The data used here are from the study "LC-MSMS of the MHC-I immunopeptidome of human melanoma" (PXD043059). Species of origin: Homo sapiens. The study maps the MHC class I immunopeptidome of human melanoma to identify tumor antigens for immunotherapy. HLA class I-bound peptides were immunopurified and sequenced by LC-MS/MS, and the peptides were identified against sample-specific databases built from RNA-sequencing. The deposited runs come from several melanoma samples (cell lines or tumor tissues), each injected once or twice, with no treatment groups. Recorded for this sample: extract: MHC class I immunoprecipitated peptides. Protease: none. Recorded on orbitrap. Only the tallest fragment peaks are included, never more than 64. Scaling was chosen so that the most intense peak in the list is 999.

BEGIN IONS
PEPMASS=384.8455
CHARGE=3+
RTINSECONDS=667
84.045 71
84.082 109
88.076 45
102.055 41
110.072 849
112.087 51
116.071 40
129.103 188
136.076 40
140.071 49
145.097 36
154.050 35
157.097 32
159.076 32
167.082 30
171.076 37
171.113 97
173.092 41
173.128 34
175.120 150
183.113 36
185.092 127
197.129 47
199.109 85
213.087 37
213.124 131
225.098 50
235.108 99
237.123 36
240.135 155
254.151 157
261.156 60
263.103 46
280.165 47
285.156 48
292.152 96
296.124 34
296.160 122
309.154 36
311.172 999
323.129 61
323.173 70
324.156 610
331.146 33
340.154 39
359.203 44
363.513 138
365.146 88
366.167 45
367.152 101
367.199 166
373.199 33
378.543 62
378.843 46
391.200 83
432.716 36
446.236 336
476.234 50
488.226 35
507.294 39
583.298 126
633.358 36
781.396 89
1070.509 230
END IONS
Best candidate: HSM(ox)PTHSSPR
Estimated probability: 0.99
Runners-up: -
PTMs: oxidation on M3; Molecular formula: C46H73N17O16S; Calculated mass: 1151.5142 Da; Explained intensity: 29%; Bonds covered: 6 of 9; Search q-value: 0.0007; Protein's organism: Homo sapiens
Matched peaks: 110.07 is imm H; 112.09 is imm R-NH3; 175.12 is y1; 225.10 is b2; 292.15 is y5^2; 359.20 is y3; 363.51 is prec-CH4SO^3; 378.84 is prec-H2O^3; 391.20 is y7^2; 446.24 is y4; 583.30 is y5; 781.40 is y7